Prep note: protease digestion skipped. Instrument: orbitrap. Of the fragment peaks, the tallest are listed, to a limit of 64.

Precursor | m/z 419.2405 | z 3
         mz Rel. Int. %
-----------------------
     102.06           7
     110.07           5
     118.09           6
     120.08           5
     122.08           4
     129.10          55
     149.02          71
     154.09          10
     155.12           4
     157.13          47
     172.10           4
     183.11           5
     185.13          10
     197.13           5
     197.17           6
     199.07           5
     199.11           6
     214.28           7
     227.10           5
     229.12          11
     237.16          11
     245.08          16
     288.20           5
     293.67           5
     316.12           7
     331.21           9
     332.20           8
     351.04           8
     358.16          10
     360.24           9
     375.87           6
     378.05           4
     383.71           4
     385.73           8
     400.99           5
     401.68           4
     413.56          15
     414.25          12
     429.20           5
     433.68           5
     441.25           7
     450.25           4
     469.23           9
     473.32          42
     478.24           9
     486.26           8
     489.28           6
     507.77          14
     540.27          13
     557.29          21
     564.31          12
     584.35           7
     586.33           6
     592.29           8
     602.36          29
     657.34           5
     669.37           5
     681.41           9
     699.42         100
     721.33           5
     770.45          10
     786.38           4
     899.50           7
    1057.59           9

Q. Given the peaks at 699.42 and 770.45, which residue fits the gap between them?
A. The interval measures 71.03 and matches alanine (A), residue mass 71.04.

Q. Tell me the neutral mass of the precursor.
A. M = (m/z − 1.00728) × 3 = 1254.700 Da.

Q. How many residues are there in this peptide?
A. Peptide length = 11 residues.

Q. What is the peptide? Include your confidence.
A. KLDEAPEGKRL
Match probability: 99%
Lower-ranked matches: none in contention

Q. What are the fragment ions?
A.
m/z 288.20: y2
m/z 473.32: y4
m/z 237.16: y4(2+)
m/z 602.36: y5
m/z 699.42: y6
m/z 770.45: y7
m/z 385.73: y7(2+)
m/z 899.50: y8
m/z 450.25: y8(2+)
m/z 507.77: y9(2+)
m/z 564.31: y10(2+)
m/z 486.26: b4
m/z 557.29: b5
m/z 584.35: y5-H2O
m/z 681.41: y6-H2O
m/z 441.25: y8-H2O(2+)
m/z 469.23: b4-NH3
m/z 540.27: b5-NH3
m/z 413.56: prec-NH3(3+)
m/z 199.11: int(PE-CO)
m/z 227.10: int(PE)
m/z 229.12: int(LD)
m/z 245.08: int(DE)
m/z 316.12: int(DEA)
m/z 358.16: int(LDE)
m/z 429.20: int(LDEA)
m/z 102.06: E immonium